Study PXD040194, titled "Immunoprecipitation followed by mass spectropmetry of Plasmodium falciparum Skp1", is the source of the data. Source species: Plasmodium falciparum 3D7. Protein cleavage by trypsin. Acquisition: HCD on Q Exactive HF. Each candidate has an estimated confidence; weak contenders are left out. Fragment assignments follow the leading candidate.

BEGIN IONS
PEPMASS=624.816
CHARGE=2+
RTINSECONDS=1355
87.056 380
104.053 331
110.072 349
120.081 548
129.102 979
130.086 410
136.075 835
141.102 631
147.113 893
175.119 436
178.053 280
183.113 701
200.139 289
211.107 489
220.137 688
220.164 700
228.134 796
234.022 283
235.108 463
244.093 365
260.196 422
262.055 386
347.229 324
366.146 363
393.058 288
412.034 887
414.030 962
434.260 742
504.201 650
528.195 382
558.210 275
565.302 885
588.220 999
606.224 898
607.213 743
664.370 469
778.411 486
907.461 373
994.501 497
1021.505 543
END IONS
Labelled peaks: {"y1-H2O": 129.102, "y1": 147.113, "y5": 565.302, "b2": 228.134, "y4": 434.260, "y9": 1021.505, "b2-NH3": 211.107, "y7": 778.411, "y6": 664.370, "y2": 260.196, "y1-NH3": 130.086, "immonium N": 87.056, "y8": 907.461, "immonium M": 104.053, "y3": 347.229, "a2": 200.139}
Candidates, best first:
* LNNENVMSSLK - 0.99
Modifications: none | Bonds covered: 9 of 10 | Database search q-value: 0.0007 | Protein: UDP-galactose transporter, putative (PF3D7_1113300, Q8IIM9) | Location: 86-96 | Measured neutral mass: 1247.617 Da | Stretches of unproven order: L1-N2